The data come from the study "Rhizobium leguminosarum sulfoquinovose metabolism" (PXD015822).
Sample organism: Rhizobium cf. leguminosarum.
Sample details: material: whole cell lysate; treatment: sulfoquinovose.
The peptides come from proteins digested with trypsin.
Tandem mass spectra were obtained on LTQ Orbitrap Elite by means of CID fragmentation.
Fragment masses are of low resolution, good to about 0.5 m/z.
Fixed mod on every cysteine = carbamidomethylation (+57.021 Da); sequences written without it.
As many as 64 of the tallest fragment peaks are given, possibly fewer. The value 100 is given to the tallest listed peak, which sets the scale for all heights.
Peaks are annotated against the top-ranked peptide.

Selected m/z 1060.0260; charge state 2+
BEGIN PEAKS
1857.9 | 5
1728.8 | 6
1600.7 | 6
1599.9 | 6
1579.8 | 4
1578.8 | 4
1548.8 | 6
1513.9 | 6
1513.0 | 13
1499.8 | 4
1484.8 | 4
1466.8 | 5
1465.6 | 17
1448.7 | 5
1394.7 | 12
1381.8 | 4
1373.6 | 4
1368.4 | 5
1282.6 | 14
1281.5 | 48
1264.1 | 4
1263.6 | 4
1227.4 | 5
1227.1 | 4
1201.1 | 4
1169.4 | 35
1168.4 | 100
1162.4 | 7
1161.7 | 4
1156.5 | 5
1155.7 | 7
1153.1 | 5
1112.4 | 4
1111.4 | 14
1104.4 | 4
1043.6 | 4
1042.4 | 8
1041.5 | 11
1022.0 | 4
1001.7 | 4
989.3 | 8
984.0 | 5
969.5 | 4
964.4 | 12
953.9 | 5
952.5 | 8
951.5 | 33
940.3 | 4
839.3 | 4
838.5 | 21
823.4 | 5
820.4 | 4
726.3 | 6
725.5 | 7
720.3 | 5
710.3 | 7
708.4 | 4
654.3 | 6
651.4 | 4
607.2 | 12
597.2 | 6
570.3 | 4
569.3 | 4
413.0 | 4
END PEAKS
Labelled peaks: 1168.4: y10, 1281.5: y11, 1169.4: y10 isotope, 951.5: b9, 838.5: b8, 1465.6: y13, 1282.6: y11 isotope, 1111.4: y9, 1513.0: b14, 1394.7: y12, 607.2: y5, 964.4: y8, 952.5: b9 isotope, 725.5: b7, 1155.7: b11, 1599.9: b15, 1600.7: b15 isotope, 654.3: b6, 1513.9: b14 isotope, 1728.8: b16, 1857.9: b17, 1466.8: y13 isotope, 720.3: y6, 1448.7: y13-NH3, 839.3: b8 isotope, 820.4: b8-H2O, 1579.8: y14 isotope, 1263.6: y11-H2O, 1578.8: y14, 1112.4: y9 isotope, 708.4: b7-NH3, 1484.8: a14, 1381.8: b13-H2O
Candidate sequences: {"ALQDIIAILGM(+15.99)DELSEEDK": "very strong"}
Formula: C90H151N21O35S | Monoisotopic mass: 2118.0402 Da | Precursor mass error: -1.3 ppm | Intensity explained: 74% | Bond coverage: 12 of 18 | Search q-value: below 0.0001 | Neutral mass: 2118.037 Da | Order taken from the database: A1-I5, D12-E13, D18-K19